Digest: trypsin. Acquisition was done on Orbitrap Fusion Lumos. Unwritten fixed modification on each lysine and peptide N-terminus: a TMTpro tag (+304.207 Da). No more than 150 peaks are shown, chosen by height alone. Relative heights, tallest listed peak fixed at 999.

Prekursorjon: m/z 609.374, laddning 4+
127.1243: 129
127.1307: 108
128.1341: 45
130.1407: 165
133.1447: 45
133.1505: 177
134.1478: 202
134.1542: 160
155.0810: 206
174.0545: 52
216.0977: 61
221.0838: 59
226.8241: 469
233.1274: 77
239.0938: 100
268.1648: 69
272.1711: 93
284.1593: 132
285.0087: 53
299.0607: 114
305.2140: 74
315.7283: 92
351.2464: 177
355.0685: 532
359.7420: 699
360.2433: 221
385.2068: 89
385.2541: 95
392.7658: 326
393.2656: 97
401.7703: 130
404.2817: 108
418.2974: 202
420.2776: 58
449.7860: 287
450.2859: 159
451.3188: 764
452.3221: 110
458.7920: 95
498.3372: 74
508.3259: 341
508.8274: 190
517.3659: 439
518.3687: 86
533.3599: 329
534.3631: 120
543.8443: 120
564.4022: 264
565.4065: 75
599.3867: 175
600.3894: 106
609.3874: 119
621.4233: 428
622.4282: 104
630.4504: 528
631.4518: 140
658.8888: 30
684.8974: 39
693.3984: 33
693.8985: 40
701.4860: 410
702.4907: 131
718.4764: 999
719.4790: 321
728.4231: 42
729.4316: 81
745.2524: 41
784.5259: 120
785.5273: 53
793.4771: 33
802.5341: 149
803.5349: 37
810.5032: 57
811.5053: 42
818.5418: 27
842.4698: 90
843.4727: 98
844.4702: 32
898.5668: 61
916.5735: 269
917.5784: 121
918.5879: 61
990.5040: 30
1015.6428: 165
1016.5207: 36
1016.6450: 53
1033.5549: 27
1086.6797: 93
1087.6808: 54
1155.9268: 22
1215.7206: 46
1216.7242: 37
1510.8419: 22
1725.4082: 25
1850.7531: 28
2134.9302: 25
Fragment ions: 451.3188 (y1), 564.4022 (y2), 621.4233 (y3), 718.4764 (y4), 359.7420 (y4++), 418.2974 (b1), 517.3659 (b2), 630.4504 (b3), 701.4860 (b4), 802.5341 (b5), 916.5735 (b6), 1015.6428 (b7), 1086.6797 (b8), 1215.7206 (b9), 784.5259 (b5-H2O), 898.5668 (b6-H2O), 155.0810 (int. PG), 216.0977 (int. TN), 268.1648 (int. PGI), 305.2140 (cleaved tag), 127.1243 (reporter), 127.1307 (reporter), 128.1341 (reporter), 130.1407 (reporter), 133.1447 (reporter), 133.1505 (reporter), 134.1478 (reporter), 134.1542 (reporter), 360.2433 (y4++ iso1), 452.3221 (y1 iso1), 518.3687 (b2 iso1), 565.4065 (y2 iso1), 622.4282 (y3 iso1), 631.4518 (b3 iso1), 702.4907 (b4 iso1), 719.4790 (y4 iso1), 785.5273 (b5-H2O iso1), 803.5349 (b5 iso1), 917.5784 (b6 iso1), 918.5879 (b6 iso2), 1016.6450 (b7 iso1), 1087.6808 (b8 iso1), 1216.7242 (b9 iso1)
Rank 1: IVLATNVAETSLTVPGIK - 99%
PTMs: only the fixed ones | Molecular formula: C98[13C]14H194N22[15N]4O32 | Calculated monoisotopic mass: 2433.4704 Da | Share of listed intensity explained: 60% | Backbone bonds with an ion: 13 of 17 | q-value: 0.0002